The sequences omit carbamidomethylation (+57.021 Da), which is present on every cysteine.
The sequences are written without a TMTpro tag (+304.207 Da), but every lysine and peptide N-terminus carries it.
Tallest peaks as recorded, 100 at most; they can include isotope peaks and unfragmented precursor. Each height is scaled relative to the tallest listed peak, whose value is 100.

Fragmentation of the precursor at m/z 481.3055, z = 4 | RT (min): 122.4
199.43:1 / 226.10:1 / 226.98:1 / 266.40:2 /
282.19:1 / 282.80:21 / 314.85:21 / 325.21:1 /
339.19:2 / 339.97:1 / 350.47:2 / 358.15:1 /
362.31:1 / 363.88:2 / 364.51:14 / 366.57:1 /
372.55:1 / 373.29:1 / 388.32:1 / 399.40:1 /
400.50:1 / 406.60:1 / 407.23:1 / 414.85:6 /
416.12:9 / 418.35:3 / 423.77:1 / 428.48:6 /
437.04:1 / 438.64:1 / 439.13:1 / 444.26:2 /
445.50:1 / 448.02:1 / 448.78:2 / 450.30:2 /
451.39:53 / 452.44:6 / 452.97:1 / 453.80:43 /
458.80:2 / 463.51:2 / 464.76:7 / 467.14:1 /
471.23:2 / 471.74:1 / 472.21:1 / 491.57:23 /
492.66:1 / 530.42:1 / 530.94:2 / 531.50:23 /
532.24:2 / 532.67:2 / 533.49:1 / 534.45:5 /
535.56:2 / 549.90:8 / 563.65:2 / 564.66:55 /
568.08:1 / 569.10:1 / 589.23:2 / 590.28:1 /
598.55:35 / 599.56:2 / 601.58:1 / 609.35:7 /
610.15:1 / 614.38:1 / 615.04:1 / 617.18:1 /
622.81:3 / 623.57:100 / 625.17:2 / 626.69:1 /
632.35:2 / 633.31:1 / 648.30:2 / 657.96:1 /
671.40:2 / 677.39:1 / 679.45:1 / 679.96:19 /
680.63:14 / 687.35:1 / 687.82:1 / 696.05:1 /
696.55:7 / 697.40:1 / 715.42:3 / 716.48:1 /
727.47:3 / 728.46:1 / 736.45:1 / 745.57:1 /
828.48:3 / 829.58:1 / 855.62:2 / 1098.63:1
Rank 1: LLPVQENFLLK
Probability: 99%
Formula: C79[13C]14H154N16[15N]4O22; Calculated mass: 1921.1898 Da; Precursor mass error: +1.6 ppm; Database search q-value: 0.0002; Precursor neutral mass: 1921.193 Da
Labelled peaks: b8 2+ (623.57); y2 (564.66); y1 (451.39); y7 2+ (598.55); b2 (531.50); y2 2+ (282.80); b3 2+ (314.85); b9 2+ (679.96); b4 2+ (364.51); b7 2+ (549.90); y9 2+ (696.55); y1 13C (452.44); b5 2+ (428.48); y6 2+ (534.45); b1 (418.35); y8 2+ (648.30)

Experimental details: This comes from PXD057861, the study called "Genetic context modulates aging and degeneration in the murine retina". The specimen is from Mus musculus. Sample conditions: material: retina; mixed conditions: nine mouse strains at 4, 12 and 18 months, both sexes, plus pooled carrier channel. The digestion used trypsin. Fragmentation was carried out by CID, with Orbitrap Eclipse as the instrument. Low-resolution MS/MS; allow 0.5 m/z on fragment masses.